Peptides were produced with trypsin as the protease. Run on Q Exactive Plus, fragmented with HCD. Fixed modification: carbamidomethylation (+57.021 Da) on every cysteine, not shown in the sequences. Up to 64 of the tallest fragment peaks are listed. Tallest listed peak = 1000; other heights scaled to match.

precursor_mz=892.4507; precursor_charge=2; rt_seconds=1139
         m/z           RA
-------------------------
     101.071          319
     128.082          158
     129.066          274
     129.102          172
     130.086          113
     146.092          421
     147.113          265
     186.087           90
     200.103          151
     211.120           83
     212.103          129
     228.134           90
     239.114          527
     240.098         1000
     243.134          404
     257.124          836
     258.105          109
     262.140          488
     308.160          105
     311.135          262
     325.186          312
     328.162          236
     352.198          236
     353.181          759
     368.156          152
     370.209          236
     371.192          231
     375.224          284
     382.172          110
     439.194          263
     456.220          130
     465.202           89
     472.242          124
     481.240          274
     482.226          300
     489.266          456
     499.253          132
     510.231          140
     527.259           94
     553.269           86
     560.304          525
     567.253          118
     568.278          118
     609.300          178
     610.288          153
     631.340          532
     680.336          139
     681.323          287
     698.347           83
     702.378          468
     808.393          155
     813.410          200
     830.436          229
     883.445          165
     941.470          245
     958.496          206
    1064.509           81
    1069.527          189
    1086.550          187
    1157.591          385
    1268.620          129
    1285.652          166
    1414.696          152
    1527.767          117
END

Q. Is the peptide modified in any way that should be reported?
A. No modifications to list.

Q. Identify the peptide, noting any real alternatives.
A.
  QQLEQAQQQAAANLDK [99%]

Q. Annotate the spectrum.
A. y1+ +K at 147.113 | y2+ +D at 262.140 | y3+ +L at 375.224 | y4+ +N at 489.266 | y5+ +A at 560.304 | y6+ +A at 631.340 | y7+ +A at 702.378 | y8+ +Q at 830.436 | y9+ +Q at 958.496 | y10+ +Q at 1086.550 | y11+ +A at 1157.591 | y12+ +Q at 1285.652 | y13+ +E at 1414.696 | y14+ +L at 1527.767 | b2+ +QQ at 257.124 | b3+ +L at 370.209 | b4+ +E at 499.253 | b6+ +QA at 698.347 | y1-H2O+ at 129.102 | y1-NH3+ at 130.086 | y4-NH3+ at 472.242 | y8-NH3+ at 813.410 | y9-NH3+ at 941.470 | y10-NH3+ at 1069.527 | y12-NH3+ at 1268.620 | b2-H2O+ at 239.114 | b2-NH3+ at 240.098 | b3-H2O+ at 352.198 | b3-NH3+ at 353.181 | b4-H2O+ at 481.240 | b4-NH3+ at 482.226 | b5-H2O+ at 609.300 | b5-NH3+ at 610.288 | b6-H2O+ at 680.336 | b6-NH3+ at 681.323 | b7-H2O+ at 808.393 | b9-H2O+ at 1064.509 | a1+ at 101.071 | parent-H2O++ at 883.445 | AN internal at 186.087 | QA internal at 200.103 | NL internal at 228.134 | LE internal at 243.134 | QAQ internal at 328.162 | QLE internal at 371.192 | QAQQ internal at 456.220

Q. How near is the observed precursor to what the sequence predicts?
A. The m/z should be 892.4503 in theory, so the error is +0.5 ppm.